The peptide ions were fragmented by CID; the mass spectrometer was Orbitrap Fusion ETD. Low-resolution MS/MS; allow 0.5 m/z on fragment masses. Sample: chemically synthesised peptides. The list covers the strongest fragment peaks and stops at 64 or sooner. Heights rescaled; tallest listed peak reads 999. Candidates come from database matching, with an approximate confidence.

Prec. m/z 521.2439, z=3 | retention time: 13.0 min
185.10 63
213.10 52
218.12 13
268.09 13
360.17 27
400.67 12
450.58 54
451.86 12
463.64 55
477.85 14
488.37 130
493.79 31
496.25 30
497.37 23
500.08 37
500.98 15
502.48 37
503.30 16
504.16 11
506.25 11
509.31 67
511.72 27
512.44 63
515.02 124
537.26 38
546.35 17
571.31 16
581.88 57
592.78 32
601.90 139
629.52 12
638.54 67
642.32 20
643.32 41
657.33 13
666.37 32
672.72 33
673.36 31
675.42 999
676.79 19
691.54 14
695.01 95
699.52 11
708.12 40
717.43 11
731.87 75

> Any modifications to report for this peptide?
Yes. The peptide carries the following: oxidation on M3.

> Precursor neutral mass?
Computed: 1560.710 Da. Method: (m/z − 1.00728) × 3.

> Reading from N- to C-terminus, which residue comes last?
Lysine, symbol K.

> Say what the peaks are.
y_10++ 493.79, y_11++ +S 537.26, y_12++ +E 601.90, y_13++ +M[+15.9949] 675.42, y_14++ +I 731.87, y_14+++ 488.37, b_2 +VI 213.10, b_3 +M[+15.9949] 360.17, b_10++ 496.25, b_13++ +SHE 672.72, a_2 185.10

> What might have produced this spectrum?
VIM[+15.9949]ESGESAASHEAK [99%]

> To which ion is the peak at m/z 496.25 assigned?
You are looking at b_10++ at m/z 496.25, which corresponds to the first 10 residues (VIMESGESAA), charge 2+.

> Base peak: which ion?
The m/z 675.42 peak is y_13++, meaning the last 13 residues (MESGESAASHEAK), charge 2+.

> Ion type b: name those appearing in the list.
b2, b3, b10 and b13.

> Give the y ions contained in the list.
y10, y11, y12, y13 and y14.